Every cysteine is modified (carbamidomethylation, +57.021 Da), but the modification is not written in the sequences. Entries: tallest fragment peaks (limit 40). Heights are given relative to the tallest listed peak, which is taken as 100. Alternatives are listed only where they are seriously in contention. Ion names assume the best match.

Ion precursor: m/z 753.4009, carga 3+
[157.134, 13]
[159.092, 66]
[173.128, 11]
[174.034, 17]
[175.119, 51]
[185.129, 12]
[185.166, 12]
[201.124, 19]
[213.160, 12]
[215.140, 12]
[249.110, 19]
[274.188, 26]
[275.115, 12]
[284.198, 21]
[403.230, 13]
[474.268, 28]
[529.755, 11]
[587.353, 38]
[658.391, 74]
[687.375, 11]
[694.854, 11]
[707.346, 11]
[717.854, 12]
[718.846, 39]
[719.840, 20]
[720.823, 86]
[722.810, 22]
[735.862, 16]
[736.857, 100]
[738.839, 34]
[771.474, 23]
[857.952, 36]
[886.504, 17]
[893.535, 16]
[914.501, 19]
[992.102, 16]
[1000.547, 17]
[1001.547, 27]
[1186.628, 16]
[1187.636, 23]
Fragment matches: [(175.119, "y1+ +R"), (274.188, "y2+ +V"), (403.230, "y3+ +E"), (474.268, "y4+ +A"), (587.353, "y5+ +L"), (658.391, "y6+ +A"), (771.474, "y7+ +I"), (886.504, "y8+ +D"), (1000.547, "y9+ +N"), (1186.628, "y10+ +W"), (284.198, "b3+ +GLL"), (159.092, "imm W"), (1187.636, "y10+ isotope")]
Match: GLLTDNTIMLWNDIALAEVR
P(correct): 0.99
Other candidates: n/a
Modifications: none | Cleavages seen: 11 of 19 | From protein: Uncharacterized protein (CHLRE_03g183100v5, A8JH77) | Residues: 197-216 | Neutral mass: 2257.181 Da | Order taken from the database: G1-L3, T4-L10

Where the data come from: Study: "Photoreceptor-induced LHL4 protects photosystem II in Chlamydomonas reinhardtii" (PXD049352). The sample analysed here came from Chlamydomonas reinhardtii. The protease used was trypsin. The peptides were measured on Orbitrap Exploris 480.